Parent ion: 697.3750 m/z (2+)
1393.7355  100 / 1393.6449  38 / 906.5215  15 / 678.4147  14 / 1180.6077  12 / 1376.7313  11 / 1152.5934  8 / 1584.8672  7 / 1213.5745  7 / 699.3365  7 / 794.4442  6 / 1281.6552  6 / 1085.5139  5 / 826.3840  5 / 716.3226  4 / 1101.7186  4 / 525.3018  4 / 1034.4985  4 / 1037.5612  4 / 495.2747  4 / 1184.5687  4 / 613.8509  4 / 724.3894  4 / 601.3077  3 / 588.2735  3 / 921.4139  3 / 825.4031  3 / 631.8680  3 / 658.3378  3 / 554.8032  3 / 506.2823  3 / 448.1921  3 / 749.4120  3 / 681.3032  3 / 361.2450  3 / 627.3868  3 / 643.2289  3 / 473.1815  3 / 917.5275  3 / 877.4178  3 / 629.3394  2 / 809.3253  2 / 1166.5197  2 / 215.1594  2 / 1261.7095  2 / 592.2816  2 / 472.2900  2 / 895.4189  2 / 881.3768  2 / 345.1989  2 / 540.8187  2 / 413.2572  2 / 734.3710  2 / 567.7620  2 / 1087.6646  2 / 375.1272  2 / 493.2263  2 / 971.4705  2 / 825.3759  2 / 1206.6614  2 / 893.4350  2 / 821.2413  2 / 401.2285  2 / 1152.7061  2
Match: LQDMLDGFIKK(+86.04) (0.20) or LQDMLDGFIK(+86.04)K (0.20) or anything else (0.60)
Localization is not certain.
Neutral mass: 1392.735 Da
Interpreted peaks (top candidate):
mz,ion
361.2450,y2+
601.3077,b5+
678.4147,y5+
716.3226,b6+
906.5215,y7+
1037.5612,y8+
1152.5934,y9+
1393.7355,p+

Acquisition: The sample was sourced from Mus musculus. The sample: material: kidney. Proteins were digested with trypsin. For these measurements the instrument was timsTOF Pro. These are deconvoluted peaks, so an ion of higher charge, the precursor included, can appear at its 1+ m/z.